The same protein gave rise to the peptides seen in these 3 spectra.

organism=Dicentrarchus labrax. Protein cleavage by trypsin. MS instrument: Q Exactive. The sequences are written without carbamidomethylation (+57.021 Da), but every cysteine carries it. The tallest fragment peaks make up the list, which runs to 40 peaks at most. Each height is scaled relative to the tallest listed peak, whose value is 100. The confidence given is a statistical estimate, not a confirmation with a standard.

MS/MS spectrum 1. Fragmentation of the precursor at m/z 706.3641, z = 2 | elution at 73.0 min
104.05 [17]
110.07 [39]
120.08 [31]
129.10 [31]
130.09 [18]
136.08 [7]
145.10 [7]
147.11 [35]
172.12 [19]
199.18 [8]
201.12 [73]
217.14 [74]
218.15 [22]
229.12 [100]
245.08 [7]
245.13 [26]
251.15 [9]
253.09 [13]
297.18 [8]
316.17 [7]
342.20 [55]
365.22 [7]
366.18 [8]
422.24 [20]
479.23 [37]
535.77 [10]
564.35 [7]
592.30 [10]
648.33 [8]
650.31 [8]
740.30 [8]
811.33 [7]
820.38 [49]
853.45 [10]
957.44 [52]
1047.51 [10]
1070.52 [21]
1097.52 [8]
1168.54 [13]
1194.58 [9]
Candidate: DILLHDGPEGFAK
Confidence: 99%
Other contenders: none found
Fragment annotation:
104.05 [17] "unknown"
110.07 [39] "imm H"
120.08 [31] "imm F"
129.10 [31] "y1-H2O"
130.09 [18] "y1-NH3"
136.08 [7] "unknown"
145.10 [7] "unknown"
147.11 [35] "y1"
172.12 [19] "unknown"
199.18 [8] "unknown"
201.12 [73] "a2"
217.14 [74] "unknown"
218.15 [22] "y2"
229.12 [100] "b2"
245.08 [7] "unknown"
245.13 [26] "unknown"
251.15 [9] "LH internal"
253.09 [13] "HD internal"
297.18 [8] "unknown"
316.17 [7] "unknown"
342.20 [55] "b3"
365.22 [7] "y3"
366.18 [8] "LHD internal"
422.24 [20] "y4"
479.23 [37] "y9(2+)"
535.77 [10] "y10(2+)"
564.35 [7] "unknown"
592.30 [10] "y11(2+)"
648.33 [8] "y6"
650.31 [8] "unknown"
740.30 [8] "unknown"
811.33 [7] "unknown"
820.38 [49] "y8"
853.45 [10] "unknown"
957.44 [52] "y9"
1047.51 [10] "b10"
1070.52 [21] "y10"
1097.52 [8] "unknown"
1168.54 [13] "unknown"
1194.58 [9] "b11"

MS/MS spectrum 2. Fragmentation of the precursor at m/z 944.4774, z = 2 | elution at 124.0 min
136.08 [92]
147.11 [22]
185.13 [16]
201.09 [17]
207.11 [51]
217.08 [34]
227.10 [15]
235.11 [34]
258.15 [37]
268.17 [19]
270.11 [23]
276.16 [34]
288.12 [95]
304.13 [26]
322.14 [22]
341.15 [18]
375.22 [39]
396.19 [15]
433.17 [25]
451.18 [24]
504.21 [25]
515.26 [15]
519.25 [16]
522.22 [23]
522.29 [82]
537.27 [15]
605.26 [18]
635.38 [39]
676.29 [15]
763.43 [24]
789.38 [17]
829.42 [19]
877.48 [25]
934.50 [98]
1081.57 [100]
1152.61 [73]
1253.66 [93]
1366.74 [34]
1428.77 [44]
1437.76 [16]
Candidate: AYSEALTAFGNGALFVEK
Confidence: 99%
Other contenders: none found
Fragment annotation:
136.08 [92] "imm Y"
147.11 [22] "y1"
185.13 [16] "AL internal"
201.09 [17] "EA internal"
207.11 [51] "a2"
217.08 [34] "SE internal"
227.10 [15] "unknown"
235.11 [34] "b2"
258.15 [37] "y2-H2O"
268.17 [19] "unknown"
270.11 [23] "SEA-H2O internal"
276.16 [34] "y2"
288.12 [95] "SEA internal"
304.13 [26] "b3-H2O"
322.14 [22] "b3"
341.15 [18] "unknown"
375.22 [39] "y3"
396.19 [15] "unknown"
433.17 [25] "b4-H2O"
451.18 [24] "b4"
504.21 [25] "b5-H2O"
515.26 [15] "unknown"
519.25 [16] "unknown"
522.22 [23] "b5"
522.29 [82] "y4"
537.27 [15] "unknown"
605.26 [18] "unknown"
635.38 [39] "y5"
676.29 [15] "unknown"
763.43 [24] "y7"
789.38 [17] "b8-H2O"
829.42 [19] "unknown"
877.48 [25] "y8"
934.50 [98] "y9"
1081.57 [100] "y10"
1152.61 [73] "y11"
1253.66 [93] "y12"
1366.74 [34] "y13"
1428.77 [44] "unknown"
1437.76 [16] "unknown"

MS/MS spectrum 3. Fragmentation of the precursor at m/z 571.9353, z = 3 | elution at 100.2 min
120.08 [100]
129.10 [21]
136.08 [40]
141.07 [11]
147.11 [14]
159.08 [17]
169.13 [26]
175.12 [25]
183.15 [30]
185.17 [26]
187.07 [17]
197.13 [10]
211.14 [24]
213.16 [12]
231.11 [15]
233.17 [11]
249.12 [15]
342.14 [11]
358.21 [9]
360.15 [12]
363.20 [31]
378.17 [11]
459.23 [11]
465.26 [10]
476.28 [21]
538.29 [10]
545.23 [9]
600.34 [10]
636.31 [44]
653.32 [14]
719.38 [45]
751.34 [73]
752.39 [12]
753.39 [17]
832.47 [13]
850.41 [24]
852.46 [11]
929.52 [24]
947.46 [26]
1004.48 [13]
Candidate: EFTANFGPVDCLSTR
Confidence: 99%
Other contenders: none found
Fragment annotation:
120.08 [100] "imm F"
129.10 [21] "unknown"
136.08 [40] "unknown"
141.07 [11] "unknown"
147.11 [14] "unknown"
159.08 [17] "unknown"
169.13 [26] "PV-CO internal"
175.12 [25] "y1"
183.15 [30] "unknown"
185.17 [26] "unknown"
187.07 [17] "unknown"
197.13 [10] "PV internal"
211.14 [24] "unknown"
213.16 [12] "unknown"
231.11 [15] "unknown"
233.17 [11] "unknown"
249.12 [15] "a2"
342.14 [11] "unknown"
358.21 [9] "unknown"
360.15 [12] "b3-H2O"
363.20 [31] "y3"
378.17 [11] "b3"
459.23 [11] "unknown"
465.26 [10] "unknown"
476.28 [21] "y4"
538.29 [10] "unknown"
545.23 [9] "b5-H2O"
600.34 [10] "unknown"
636.31 [44] "y5"
653.32 [14] "unknown"
719.38 [45] "unknown"
751.34 [73] "y6"
752.39 [12] "unknown"
753.39 [17] "unknown"
832.47 [13] "unknown"
850.41 [24] "y7"
852.46 [11] "unknown"
929.52 [24] "unknown"
947.46 [26] "y8"
1004.48 [13] "y9"

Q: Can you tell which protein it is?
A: Pyruvate carboxylase (LOC127379184, A0A8C4HME9).

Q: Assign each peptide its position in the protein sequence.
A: AYSEALTAFGNGALFVEK (238-255), DILLHDGPEGFAK (561-573), EFTANFGPVDCLSTR (1040-1054).

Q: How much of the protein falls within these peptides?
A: The protein has 1197 residues and they cover 46 of them (4%).